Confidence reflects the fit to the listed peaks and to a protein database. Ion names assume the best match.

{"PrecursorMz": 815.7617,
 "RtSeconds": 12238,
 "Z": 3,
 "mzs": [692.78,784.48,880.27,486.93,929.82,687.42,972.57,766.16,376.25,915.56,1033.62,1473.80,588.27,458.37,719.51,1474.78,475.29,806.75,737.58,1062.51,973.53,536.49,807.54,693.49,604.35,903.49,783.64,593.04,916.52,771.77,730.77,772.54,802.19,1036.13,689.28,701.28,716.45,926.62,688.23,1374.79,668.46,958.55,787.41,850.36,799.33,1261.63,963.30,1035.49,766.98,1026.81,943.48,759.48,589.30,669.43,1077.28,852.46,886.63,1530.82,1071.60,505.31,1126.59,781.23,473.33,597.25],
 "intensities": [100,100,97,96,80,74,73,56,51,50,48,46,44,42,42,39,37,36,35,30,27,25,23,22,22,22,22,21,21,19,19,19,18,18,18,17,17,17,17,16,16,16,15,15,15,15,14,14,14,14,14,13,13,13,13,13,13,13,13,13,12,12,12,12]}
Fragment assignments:
376.25	y1 +K[TMT6plex]
475.29	y2 +V
604.35	y3 +E
719.51	y4 +D
915.56	y6 +PV
972.57	y7 +G
486.93	y7++
1071.60	y8 +V
536.49	y8++
593.04	y9++ +L
692.78	y11++ +SL
880.27	y15++
929.82	y16++ +V
588.27	b6
687.42	b7 +V
802.19	b8 +D
903.49	b9 +T
1261.63	b13
1374.79	b14 +L
1473.80	b15 +V
737.58	b15++
1530.82	b16 +G
766.16	b16++
1035.49	b21++
1077.28	y19-H2O++
1026.81	b21-H2O++
458.37	y6++ or y2-NH3
589.30	b6 isotope
688.23	b7 isotope
916.52	y6 isotope
973.53	y7 isotope
1474.78	b15 isotope
Candidate: GGC[Carbamidomethyl]EAIVDTGTSLLVGPVDEVK[TMT6plex]
P(correct): 0.99
Other possibilities: none close
Formula: C102[13C]4H178N25[15N]O37S
Monoisotopic mass: 2444.2671 Da
Intensity explained: 65%
Protein: Cathepsin D (Ctsd, P24268)
Location: 283-304
Taxon: Rattus norvegicus

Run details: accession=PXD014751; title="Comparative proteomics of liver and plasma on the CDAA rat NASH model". Sample origin: Rattus norvegicus. Experimental condition: strain: Han Wistar (RjHan:WI); time: 12 weeks on diet; diet: CDAA and CSAA animals mixed in one TMT plex. Proteolysis: trypsin. Note that the data were acquired on Orbitrap Fusion Lumos with CID fragmentation. Low-resolution MS/MS; allow 0.5 m/z on fragment masses.